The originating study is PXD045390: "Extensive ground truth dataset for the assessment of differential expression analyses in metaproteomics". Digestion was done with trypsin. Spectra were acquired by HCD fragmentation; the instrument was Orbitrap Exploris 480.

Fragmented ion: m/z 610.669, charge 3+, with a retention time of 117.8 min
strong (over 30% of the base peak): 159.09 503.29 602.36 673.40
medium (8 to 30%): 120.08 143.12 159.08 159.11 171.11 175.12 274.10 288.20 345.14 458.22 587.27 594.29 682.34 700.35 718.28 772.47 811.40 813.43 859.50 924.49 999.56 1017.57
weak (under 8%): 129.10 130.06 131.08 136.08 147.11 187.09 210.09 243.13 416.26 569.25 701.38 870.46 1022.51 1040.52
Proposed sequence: TGDALELIGTSVAVSQLR
Posterior probability: 0.99
Mods: none
Calculated monoisotopic mass: 1828.9894 Da
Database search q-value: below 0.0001
Neutral mass: 1828.985 Da
Order not fixed by the main ion series: T1-G2
Fragment matches:
y1 175.12
y2 288.20
y3 416.26
y4 503.29
y5 602.36
y6 673.40
y7 772.47
y8 859.50
y10 1017.57
b2 159.08
b3 274.10
b4 345.14
b5 458.22
b6 587.27
b7 700.35
b8 813.43
b9 870.46
y10-18 999.56
b6-18 569.25
b7-18 682.34
b11-18 1040.52
a2 131.08
internal-IG-28 143.12
internal-IG 171.11
internal-LE 243.13